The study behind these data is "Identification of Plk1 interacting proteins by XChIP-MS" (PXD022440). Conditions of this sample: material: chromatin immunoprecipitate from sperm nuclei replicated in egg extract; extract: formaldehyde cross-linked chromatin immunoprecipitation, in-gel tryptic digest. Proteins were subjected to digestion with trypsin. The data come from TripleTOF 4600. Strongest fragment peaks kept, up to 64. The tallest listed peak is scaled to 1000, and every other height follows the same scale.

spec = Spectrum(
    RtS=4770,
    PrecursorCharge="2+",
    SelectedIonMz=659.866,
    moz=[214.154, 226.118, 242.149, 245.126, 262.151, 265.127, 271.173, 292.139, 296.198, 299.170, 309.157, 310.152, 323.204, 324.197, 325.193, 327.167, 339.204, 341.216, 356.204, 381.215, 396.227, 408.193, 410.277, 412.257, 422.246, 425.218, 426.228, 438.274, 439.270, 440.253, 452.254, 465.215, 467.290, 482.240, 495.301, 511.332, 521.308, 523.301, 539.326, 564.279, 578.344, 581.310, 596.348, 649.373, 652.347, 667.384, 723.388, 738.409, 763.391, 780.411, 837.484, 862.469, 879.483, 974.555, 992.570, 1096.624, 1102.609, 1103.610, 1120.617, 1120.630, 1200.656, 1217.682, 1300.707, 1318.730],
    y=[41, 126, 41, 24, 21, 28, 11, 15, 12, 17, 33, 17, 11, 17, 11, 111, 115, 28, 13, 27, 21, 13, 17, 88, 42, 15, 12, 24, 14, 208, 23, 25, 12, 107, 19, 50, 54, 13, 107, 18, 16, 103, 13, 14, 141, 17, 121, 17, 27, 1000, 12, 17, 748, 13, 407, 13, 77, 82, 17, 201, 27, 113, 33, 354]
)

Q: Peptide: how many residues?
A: A total of 13 residues.

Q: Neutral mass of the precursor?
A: It is 1317.717 Da, since (m/z − 1.00728) × 2 gives that value.

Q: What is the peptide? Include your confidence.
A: TPQLVGAAVGYSR
Assignment confidence: very strong

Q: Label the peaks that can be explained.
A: 245.13 y2-NH3+, 262.15 y2+, 299.17 a3+, 309.16 b3-H2O+, 327.17 b3+, 339.20 internal-PQL, 408.19 y3-NH3+, 412.26 a4+, 422.25 b4-H2O+, 425.22 y3+, 438.27 internal-PQLV, 440.25 b4+, 465.22 y4-NH3+, 482.24 y4+, 495.30 internal-PQLVG, 511.33 a5+, 521.31 b5-H2O+, 539.33 b5+, 564.28 y5-NH3+, 578.34 b6-H2O+, 581.31 y5+, 596.35 b6+, 649.37 b7-H2O+, 652.35 y6+, 667.38 b7+, 723.39 y7+, 738.41 b8+, 763.39 y8-NH3+, 780.41 y8+, 837.48 b9+, 879.48 y9+, 974.56 y10-H2O+, 992.57 y10+, 1102.61 y11-H2O+, 1103.61 y11-NH3+, 1120.62 y11+, 1200.66 y12-NH3+, 1217.68 y12+, 1318.73 parent+

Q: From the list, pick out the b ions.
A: b3, b4, b5, b6, b7, b8 and b9.

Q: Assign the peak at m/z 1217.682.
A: The peak at m/z 1217.682 comes from y12+, that is, the last 12 residues (PQLVGAAVGYSR), charge 1+.

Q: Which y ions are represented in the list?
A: y2, y3, y4, y5, y6, y7, y8, y9, y10, y11 and y12.